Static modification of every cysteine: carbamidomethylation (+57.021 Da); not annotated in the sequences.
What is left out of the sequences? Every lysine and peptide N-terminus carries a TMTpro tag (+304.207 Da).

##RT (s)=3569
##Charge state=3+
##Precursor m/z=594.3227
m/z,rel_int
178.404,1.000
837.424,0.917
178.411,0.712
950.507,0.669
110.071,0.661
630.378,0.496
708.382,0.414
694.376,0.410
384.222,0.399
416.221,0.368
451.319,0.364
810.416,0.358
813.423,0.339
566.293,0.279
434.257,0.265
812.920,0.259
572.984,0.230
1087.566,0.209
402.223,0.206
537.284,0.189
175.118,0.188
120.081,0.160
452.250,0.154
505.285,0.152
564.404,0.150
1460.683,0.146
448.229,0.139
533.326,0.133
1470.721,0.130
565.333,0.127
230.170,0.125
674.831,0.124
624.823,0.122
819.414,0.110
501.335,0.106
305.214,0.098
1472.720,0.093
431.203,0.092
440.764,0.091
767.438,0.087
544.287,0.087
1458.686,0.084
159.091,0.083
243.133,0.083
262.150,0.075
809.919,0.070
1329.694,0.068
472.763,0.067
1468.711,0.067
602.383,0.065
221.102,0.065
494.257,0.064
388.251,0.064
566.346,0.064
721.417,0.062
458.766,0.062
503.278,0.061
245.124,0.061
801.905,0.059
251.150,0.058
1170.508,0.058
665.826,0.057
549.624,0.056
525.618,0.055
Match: M(+15.99)LEHLELFWSR - 90%
Error: +9.0 ppm
Share of listed intensity explained: 52%
Bond coverage: 9 of 10
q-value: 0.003
Source protein: Clathrin heavy chain 2 (CLTCL1, P53675)
Protein's organism: Homo sapiens
Observed mass: 1779.946 Da
Residues the ladder does not order: L7-F8
Fragment annotation: 110.071 [H immonium] | 120.081 [F immonium] | 159.091 [W immonium] | 175.118 [y1+] | 243.133 [internal LE] | 245.124 [y2-NH3+] | 251.150 [internal HL] | 262.150 [y2+] | 305.214 [whole tag] | 416.221 [b4++] | 431.203 [y3-NH3+] | 448.229 [y3+] | 452.250 [b1+] | 472.763 [b5++] | 501.335 [b2-CH4SO+] | 537.284 [b6++] | 544.287 [y8++] | 565.333 [b2+] | 572.984 [parent-CH4SO+++] | 630.378 [b3-CH4SO+] | 694.376 [b3+] | 708.382 [y5+] | 767.438 [b4-CH4SO+] | 813.423 [b4-H2O+] | 819.414 [y6-H2O+] | 837.424 [y6+] | 950.507 [y7+] | 1087.566 [y8+] | 1329.694 [y10+]

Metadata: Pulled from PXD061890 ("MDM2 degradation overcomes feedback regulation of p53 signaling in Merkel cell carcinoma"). The sample originates from Homo sapiens. The digesting enzyme was trypsin. Note that the data were acquired on Orbitrap Fusion Lumos with HCD fragmentation.